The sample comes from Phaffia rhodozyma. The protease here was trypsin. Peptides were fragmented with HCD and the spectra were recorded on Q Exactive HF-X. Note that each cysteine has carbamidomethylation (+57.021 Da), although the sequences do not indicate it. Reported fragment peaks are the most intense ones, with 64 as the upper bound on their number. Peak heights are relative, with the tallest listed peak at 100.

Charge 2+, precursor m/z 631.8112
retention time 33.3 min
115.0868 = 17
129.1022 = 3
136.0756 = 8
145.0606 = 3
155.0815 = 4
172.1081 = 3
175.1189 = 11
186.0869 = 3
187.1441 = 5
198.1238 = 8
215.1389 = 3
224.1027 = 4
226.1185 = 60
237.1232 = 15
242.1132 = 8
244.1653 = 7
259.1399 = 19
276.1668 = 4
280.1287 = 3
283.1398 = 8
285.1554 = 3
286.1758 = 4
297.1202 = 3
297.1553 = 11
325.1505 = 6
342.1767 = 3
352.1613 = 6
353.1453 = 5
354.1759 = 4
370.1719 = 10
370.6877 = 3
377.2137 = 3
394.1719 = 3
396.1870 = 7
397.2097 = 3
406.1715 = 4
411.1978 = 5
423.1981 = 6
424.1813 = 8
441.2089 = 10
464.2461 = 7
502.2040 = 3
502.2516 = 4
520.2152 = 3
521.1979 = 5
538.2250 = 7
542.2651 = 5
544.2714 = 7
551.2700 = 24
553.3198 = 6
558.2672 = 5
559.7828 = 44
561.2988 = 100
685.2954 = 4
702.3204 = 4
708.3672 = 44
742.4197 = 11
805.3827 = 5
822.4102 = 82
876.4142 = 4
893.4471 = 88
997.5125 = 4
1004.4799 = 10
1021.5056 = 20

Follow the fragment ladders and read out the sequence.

From precursor m/z 631.8112 and charge 2+, the neutral mass comes to 1261.608 Da.

y series | from C-terminus | start H2O + H+ (19.018):
y1 175.1189: +156.1011 = R
y2 276.1668: +101.0479 = T
y3 377.2137: +101.0469 = T
y4 464.2461: +87.0324 = S
y5 561.2988: +97.0527 = P
y6 708.3672: +147.0684 = F
y7 822.4102: +114.0430 = N
y8 893.4471: +71.0369 = A
y9 1021.5056: +128.0585 = Q
From the last y ion to the intact peptide (MH+): 241.11 = residues left unassigned

For the b series, read from the N-terminus and start from a proton (1.007):
b2 145.0606: +144.0533 = a gap that may be G + S (this step gives no order)
b3 242.1132: +97.0526 = P
b4 370.1719: +128.0587 = Q
b5 441.2089: +71.0370 = A
b7 702.3204: +261.1115 = a gap that may be F + N (this step gives no order)

Sequence with mass gaps: <144.0533>PQANFPSTTR.

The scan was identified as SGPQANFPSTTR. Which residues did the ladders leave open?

144.0533 Da is SG, whose residues add up to 144.053.
Its calculated mass is 1261.605 Da, and the precursor gives 1261.608.

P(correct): 99%
Assignments: 175.1189 (y1+ +R); 276.1668 (y2+ +T); 377.2137 (y3+ +T); 464.2461 (y4+ +S); 561.2988 (y5+ +P); 708.3672 (y6+ +F); 822.4102 (y7+ +N); 893.4471 (y8+ +A); 1021.5056 (y9+ +Q); 559.7828 (y10++ +P); 145.0606 (b2+ +SG); 242.1132 (b3+ +P); 370.1719 (b4+ +Q); 441.2089 (b5+ +A); 702.3204 (b7+ +NF); 259.1399 (y2-NH3+); 544.2714 (y5-NH3+); 805.3827 (y7-NH3+); 876.4142 (y8-NH3+); 1004.4799 (y9-NH3+); 502.2516 (y9-H2O++); 551.2700 (y10-NH3++); 224.1027 (b3-H2O+); 352.1613 (b4-H2O+); 353.1453 (b4-NH3+); 423.1981 (b5-H2O+); 424.1813 (b5-NH3+); 538.2250 (b6-NH3+); 685.2954 (b7-NH3+); 342.1767 (a4+); 155.0815 (int(GP)); 186.0869 (int(AN)); 198.1238 (int(PQ-CO)); 226.1185 (int(PQ)); 283.1398 (int(GPQ)); 297.1553 (int(PQA)); 354.1759 (int(GPQA)); 411.1978 (int(PQAN)); 558.2672 (int(PQANF))